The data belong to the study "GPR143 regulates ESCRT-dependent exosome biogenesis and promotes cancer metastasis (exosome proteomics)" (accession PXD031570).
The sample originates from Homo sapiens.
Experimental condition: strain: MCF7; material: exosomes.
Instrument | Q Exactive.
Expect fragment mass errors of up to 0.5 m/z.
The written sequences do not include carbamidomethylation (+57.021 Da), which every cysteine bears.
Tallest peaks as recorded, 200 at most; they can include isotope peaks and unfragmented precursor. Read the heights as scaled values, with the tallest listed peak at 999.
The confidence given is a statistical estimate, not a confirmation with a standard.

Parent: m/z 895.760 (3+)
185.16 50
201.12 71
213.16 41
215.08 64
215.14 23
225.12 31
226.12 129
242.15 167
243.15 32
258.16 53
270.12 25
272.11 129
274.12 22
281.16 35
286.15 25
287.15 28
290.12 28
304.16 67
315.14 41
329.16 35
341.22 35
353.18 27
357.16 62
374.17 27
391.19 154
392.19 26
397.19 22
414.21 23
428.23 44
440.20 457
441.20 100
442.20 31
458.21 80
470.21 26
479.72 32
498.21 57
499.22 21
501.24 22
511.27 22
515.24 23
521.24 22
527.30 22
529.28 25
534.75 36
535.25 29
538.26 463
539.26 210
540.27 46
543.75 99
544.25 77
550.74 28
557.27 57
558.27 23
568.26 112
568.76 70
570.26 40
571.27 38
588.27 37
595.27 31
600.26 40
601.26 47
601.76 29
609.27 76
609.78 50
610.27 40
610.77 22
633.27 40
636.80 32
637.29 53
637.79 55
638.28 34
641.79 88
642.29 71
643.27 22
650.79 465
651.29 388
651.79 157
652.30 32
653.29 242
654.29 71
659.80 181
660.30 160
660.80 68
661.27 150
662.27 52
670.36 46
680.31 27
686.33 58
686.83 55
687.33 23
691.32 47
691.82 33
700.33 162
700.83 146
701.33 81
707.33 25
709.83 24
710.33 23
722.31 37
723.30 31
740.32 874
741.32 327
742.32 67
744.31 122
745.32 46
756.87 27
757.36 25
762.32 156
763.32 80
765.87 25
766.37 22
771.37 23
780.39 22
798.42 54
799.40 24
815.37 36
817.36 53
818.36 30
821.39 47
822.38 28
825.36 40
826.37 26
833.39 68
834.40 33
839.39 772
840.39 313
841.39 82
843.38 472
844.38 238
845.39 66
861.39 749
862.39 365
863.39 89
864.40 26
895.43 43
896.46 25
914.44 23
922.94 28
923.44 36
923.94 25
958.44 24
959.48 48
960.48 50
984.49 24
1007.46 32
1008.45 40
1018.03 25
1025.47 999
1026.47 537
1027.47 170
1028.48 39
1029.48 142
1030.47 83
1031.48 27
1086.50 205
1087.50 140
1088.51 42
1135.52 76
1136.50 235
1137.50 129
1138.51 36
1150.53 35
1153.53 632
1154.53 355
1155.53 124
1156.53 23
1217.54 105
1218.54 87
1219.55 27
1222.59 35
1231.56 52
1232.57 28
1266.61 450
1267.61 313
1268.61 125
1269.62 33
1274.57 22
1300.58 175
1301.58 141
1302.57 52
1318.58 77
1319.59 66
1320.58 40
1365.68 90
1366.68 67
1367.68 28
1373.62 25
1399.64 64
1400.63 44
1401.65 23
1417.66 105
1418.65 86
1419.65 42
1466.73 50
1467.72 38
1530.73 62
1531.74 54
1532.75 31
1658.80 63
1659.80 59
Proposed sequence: none found
Observed mass: 2684.258 Da